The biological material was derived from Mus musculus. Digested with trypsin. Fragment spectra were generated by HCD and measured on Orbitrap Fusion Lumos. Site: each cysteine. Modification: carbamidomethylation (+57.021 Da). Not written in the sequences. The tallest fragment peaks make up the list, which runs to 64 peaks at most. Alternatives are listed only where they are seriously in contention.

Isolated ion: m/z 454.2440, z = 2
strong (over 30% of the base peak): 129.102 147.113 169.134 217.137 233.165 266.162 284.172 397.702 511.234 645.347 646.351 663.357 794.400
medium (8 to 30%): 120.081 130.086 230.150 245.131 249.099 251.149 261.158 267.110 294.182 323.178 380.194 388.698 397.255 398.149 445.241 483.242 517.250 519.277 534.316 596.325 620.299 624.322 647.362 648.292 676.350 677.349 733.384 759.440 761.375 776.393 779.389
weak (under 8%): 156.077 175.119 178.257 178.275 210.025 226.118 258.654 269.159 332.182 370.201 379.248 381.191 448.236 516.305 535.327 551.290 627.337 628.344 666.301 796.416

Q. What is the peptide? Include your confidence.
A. LMEHIHK
Match probability: 0.99

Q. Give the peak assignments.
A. 147.11 [y1], 284.17 [y2], 397.26 [y3], 534.32 [y4], 663.36 [y5], 332.18 [y5 2+], 794.40 [y6], 397.70 [y6 2+], 245.13 [b2], 511.23 [b4], 624.32 [b5], 761.38 [b6], 381.19 [b6 2+], 129.10 [y1-H2O], 130.09 [y1-NH3], 266.16 [y2-H2O], 379.25 [y3-H2O], 516.31 [y4-H2O], 645.35 [y5-H2O], 323.18 [y5-H2O 2+], 776.39 [y6-H2O], 388.70 [y6-H2O 2+], 217.14 [a2], 483.24 [a4], 596.33 [a5], 733.38 [a6], 445.24 [precursor-H2O 2+], 249.10 [int EH-H2O], 251.15 [int HI], 267.11 [int EH], 380.19 [int EHI], 398.15 [int MEH], 517.25 [int EHIH]

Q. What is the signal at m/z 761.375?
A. The signal at m/z 761.375 corresponds to b6, namely the first 6 residues (LMEHIH), charge 1+.

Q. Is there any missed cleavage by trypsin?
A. None were missed.